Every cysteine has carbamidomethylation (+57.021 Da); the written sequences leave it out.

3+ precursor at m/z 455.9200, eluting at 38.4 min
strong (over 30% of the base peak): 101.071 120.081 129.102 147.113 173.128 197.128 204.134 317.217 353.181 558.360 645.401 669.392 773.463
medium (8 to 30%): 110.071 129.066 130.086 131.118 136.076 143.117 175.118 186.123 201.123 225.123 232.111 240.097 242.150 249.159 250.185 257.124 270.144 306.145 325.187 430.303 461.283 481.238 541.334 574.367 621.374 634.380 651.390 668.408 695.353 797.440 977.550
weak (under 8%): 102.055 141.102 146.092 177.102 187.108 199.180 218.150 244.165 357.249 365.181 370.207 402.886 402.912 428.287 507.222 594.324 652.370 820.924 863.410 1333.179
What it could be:
1) TVTSGFQALTGKR - secure
Error: -2.2 ppm; Backbone bonds with an ion: 7 of 12; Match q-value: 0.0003; Protein match: Eukaryotic translation initiation factor 2 subunit 2 (C4QPK4); Taxon: Schistosoma mansoni; Observed mass: 1364.738 Da
Matched peaks: 173.128 [a2], 101.071 [immonium Q], 645.401 [y6], 120.081 [immonium F], 773.463 [y7], 175.118 [y1], 461.283 [y4], 574.367 [y5], 201.123 [b2], 977.550 [y9]

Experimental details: The biological source of the sample is Schistosoma mansoni. Conditions of this sample: material: esophageal fragment of adult worm; time: adult, 45 days after mouse infection. The peptides come from proteins digested with trypsin. The instrument in this experiment was Q Exactive HF.